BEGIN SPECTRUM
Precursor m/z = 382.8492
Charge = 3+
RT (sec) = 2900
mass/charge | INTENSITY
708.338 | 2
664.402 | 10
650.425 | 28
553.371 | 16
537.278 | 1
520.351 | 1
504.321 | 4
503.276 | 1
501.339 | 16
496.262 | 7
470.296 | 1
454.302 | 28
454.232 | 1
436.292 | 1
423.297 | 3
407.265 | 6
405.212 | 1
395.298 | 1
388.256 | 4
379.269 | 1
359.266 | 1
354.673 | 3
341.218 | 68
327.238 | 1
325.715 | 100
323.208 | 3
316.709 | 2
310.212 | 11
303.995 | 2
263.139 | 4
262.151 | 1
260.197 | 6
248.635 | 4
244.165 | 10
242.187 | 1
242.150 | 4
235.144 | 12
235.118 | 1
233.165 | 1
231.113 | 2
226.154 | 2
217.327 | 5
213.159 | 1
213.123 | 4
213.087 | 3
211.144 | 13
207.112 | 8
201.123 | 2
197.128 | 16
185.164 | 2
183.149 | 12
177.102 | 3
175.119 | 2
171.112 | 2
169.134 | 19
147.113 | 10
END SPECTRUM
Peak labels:
y(1) +R: 175.12
y(2) +S: 262.15
y(4) +PH: 496.26
y(4)++: 248.64
y(6) +PD: 708.34
y(6)++: 354.67
a(2): 207.11
Hits:
1. SFGFPDPHSR: strong, 90%
Chemical formula: C52H71N15O15 | Calculated mass: 1145.5254 Da | Precursor error: +0.3 ppm | Backbone bonds with an ion: 4 of 9 | From protein: Hyaluronan and proteoglycan link protein 3 (HAPLN3, A5PK97) | Measured neutral mass: 1145.526 Da
Likely interfering peptide: LPVLPPK/2 at m/z 382.26, with y(1) 147.11, b(2) 211.14, y(2) 244.17, b(3) 310.21, y(3) 341.22, b(4) 423.30, y(4) 454.30, b(5) 520.35, y(5) 553.37, y(6) 650.43

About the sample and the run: The sample comes from Bos taurus. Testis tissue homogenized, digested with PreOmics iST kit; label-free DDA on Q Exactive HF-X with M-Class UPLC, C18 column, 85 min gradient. Sample details: material: testes parenchyma. Enzymatic digestion was performed using trypsin. Frag. method: HCD.